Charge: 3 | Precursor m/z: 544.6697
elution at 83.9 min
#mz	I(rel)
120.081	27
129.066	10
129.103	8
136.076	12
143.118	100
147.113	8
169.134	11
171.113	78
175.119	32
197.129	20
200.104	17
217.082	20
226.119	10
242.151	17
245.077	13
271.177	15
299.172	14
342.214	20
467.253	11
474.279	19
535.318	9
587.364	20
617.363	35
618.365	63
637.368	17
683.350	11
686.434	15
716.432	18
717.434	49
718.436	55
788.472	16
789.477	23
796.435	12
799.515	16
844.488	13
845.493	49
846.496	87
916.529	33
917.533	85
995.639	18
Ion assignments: 175.12 is y1; 474.28 is y4; 587.36 is y5; 686.43 is y6; 799.52 is y7; 995.64 is y9; 226.12 is b2; 637.37 is b6
Leading candidate: PQLQGIPVLVLGNKR
Chance of being right: 0.90
Mods: none
Chemical formula: C74H130N22O19
Monoisotopic mass: 1630.9883 Da
Precursor error: -0.6 ppm
Intensity explained: 13%
Backbone bonds with an ion: 7 of 14
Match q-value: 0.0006
Neutral mass: 1630.987 Da

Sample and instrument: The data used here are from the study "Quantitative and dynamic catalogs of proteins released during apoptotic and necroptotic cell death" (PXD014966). Species sampled: Homo sapiens. The sample: time: 7 h; method: label-free. Cleaved with trypsin. Fragmentation: HCD.